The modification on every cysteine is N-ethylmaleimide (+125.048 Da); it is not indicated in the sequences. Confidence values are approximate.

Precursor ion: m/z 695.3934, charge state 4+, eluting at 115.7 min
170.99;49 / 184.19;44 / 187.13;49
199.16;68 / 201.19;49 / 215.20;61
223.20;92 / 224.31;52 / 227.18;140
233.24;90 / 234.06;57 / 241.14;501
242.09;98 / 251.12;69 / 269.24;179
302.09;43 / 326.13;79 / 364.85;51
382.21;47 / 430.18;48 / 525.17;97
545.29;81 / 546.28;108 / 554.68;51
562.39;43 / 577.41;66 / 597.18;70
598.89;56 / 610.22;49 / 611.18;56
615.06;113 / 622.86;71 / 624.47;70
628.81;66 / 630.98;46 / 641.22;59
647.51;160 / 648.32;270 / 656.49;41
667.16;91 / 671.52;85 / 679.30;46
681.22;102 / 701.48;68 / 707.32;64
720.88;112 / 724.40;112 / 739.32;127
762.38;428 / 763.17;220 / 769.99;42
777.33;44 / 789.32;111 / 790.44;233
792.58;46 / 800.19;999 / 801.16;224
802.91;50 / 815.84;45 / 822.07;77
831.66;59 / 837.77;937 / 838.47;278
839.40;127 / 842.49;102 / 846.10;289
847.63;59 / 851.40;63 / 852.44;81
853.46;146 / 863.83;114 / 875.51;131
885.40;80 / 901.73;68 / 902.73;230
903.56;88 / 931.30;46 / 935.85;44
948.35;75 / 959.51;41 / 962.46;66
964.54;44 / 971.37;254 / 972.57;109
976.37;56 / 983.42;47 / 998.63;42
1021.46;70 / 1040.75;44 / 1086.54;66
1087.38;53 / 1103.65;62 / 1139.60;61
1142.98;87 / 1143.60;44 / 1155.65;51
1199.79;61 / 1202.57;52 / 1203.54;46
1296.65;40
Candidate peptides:
* [Acetyl]-LLILDEVHLLHEDRGPVLESIVAR, probability 0.80
Measured neutral mass: 2777.544 Da
Peak annotations:
y21+++	800.19
y22+++	837.77
a2	241.14
y20+++	762.38
y15++	846.10
b7	838.47
y17++	971.37
y16++	902.73
b2	269.24
y12-H2O++	647.51
y23+++	875.51
b7 13C	839.40
b6	739.32
y13++	720.88
y14++	789.32
y20++	1142.98
y5	545.29
b2-H2O	251.12
b5	610.22
b3	382.21

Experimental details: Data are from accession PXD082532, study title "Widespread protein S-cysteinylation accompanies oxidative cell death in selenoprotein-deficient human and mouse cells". The study covers Homo sapiens and Mus musculus. Experimental condition: extract: in-gel tryptic digest. The peptides come from proteins digested with trypsin. Recorded with HCD fragmentation (instrument: Orbitrap Fusion Lumos). Fragment masses are of low resolution, good to about 0.5 m/z.